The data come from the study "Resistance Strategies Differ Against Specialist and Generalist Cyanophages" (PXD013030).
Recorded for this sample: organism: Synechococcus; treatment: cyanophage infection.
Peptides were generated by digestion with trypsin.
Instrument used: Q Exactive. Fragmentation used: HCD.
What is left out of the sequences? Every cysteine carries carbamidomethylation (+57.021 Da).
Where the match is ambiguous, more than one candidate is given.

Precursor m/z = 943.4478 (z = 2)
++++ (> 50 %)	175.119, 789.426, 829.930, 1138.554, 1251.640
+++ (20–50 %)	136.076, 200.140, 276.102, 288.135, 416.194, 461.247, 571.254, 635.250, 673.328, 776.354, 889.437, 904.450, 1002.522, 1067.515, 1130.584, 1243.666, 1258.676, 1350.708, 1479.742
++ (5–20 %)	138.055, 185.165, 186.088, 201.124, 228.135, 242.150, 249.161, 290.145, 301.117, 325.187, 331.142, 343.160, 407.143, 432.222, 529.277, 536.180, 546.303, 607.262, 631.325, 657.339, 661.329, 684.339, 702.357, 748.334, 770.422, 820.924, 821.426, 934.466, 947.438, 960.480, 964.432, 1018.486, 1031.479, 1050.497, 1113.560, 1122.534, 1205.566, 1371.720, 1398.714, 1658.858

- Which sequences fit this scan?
  1) AM[+15.9949]GMEVIAYDPFIAADR | good
2) AMGM[+15.9949]EVIAYDPFIAADR | speculative
Too few site-determining ions to place the modification firmly.

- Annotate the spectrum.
  y1 +R: 175.119
y2 +D: 290.145
y4 +AA: 432.222
y7 +PFI: 789.426
y8 +D: 904.450
y9 +Y: 1067.515
y10 +A: 1138.554
y11 +I: 1251.640
y12 +V: 1350.708
y13 +E: 1479.742
b3 +AM[+15.9949]G: 276.102
b4 +M: 407.143
b5 +E: 536.180
b6 +V: 635.250
b7 +I: 748.334
y9-NH3: 1050.497
b6-CH4SO: 571.254
b7-CH4SO: 684.339
b9-H2O: 964.432
a6: 607.262
immonium Y: 136.076